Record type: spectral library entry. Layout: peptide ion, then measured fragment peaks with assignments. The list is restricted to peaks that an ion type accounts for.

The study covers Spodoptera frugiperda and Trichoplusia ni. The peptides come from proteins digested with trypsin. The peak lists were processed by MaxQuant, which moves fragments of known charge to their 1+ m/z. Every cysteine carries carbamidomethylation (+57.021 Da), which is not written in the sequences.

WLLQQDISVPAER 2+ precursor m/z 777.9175
1014.5226 <100.0> <y9>
1255.6659 <96.6> <y11>
472.2517 <87.5> <y4>
1142.5813 <83.7> <y10>
272.1761 <75.5> <a2>
886.4641 <70.9> <y8>
658.3527 <63.5> <y6>
771.4371 <58.6> <y7>
300.1710 <57.9> <b2>
1125.5570 <34.9> <y10-NH3>
1124.5690 <25.1> <y10-H2O>
997.4988 <19.5> <y9-NH3>
1368.7517 <16.9> <y12>
571.3219 <16.6> <y5>
455.2259 <14.6> <y4-NH3>
159.0919 <14.5> <immonium W>
242.1503 <13.5> <internal LQ>
175.1192 <12.5> <y1>
413.2564 <11.9> <b3>
485.2360 <7.8> <internal LQQD>
1238.6443 <5.1> <y11-NH3>
784.4031 <4.6> <b6>
767.3733 <4.5> <b6-NH3>
257.1245 <4.1> <internal QQ>
541.3134 <3.9> <b4>
372.1525 <3.9> <internal QQD>
996.5084 <3.6> <y9-H2O>
357.1759 <3.5> <internal QDI>
370.2089 <3.4> <internal LQQ>
524.2869 <3.3> <b4-NH3>
355.2314 <3.3> <internal LLQ>
298.1419 <2.7> <internal PAE>
375.1973 <2.6> <y3>
669.3727 <2.1> <b5>
1351.7198 <2.0> <y12-NH3>
Conf.: 0.99

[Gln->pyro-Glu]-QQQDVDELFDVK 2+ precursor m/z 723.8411
865.4308 <100.0> <y7>
483.1842 <81.8> <b4>
1079.5302 <43.6> <y9>
368.1572 <38.6> <b3>
246.1814 <36.9> <y2>
244.0933 <35.4> <internal QD>
240.0979 <33.6> <b2>
964.5013 <33.4> <y8>
508.2773 <33.2> <y4>
361.2080 <31.0> <y3>
215.1027 <29.8> <internal DV>
129.1024 <27.2> <y1-H2O>
147.1130 <26.8> <y1>
621.3622 <21.8> <y5>
466.1598 <21.4> <b4-NH3>
187.1082 <19.8> <internal DV-CO>
582.2527 <18.9> <b5>
750.4056 <18.8> <y6>
351.1290 <15.6> <b3-NH3>
358.1639 <13.5> <internal DEL>
330.1302 <12.2> <internal DVD>
130.0861 <11.5> <y1-NH3>
212.1029 <10.5> <a2>
554.2576 <9.0> <a5>
595.2935 <8.8> <y10-H2O++>
245.0772 <8.7> <internal DE>
376.1852 <7.7> <internal LFD>
1190.5660 <7.3> <y10-NH3>
257.1259 <4.1> <internal QQ>
459.1723 <4.0> <internal DVDE>
505.2268 <3.9> <internal DELF>
222.0877 <3.7> <b2-H2O>
227.0661 <3.6> <internal DE-H2O>
Conf.: 0.99

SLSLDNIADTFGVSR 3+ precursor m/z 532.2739
781.3847 <100.0> <y7>
418.2409 <92.8> <y4>
173.1287 <87.4> <a2>
852.4220 <78.5> <y8>
565.3101 <51.3> <y5>
666.3561 <48.1> <y6>
201.1233 <31.1> <b2>
120.0810 <30.6> <immonium F>
834.4069 <28.3> <y8-H2O>
612.2935 <17.9> <b6-H2O>
763.3697 <17.5> <y7-H2O>
743.3928 <15.7> <b7>
175.1191 <15.4> <y1>
630.3121 <12.3> <b6>
1194.5746 <10.0> <y11>
230.0772 <9.7> <internal DN>
262.1505 <9.5> <y2>
430.1930 <8.1> <internal SLDN>
288.1551 <7.9> <b3>
316.1506 <7.8> <internal SLD>
725.3812 <6.5> <b7-H2O>
343.1613 <6.3> <internal LDN>
270.1444 <6.0> <b3-H2O>
498.2592 <3.8> <b5-H2O>
361.2183 <3.5> <y3>
383.2308 <3.0> <b4-H2O>
245.1243 <2.9> <y2-NH3>
217.0827 <2.4> <internal DT>
189.0877 <2.3> <internal DT-CO>
298.1384 <2.3> <internal SLD-H2O>
Conf.: 0.99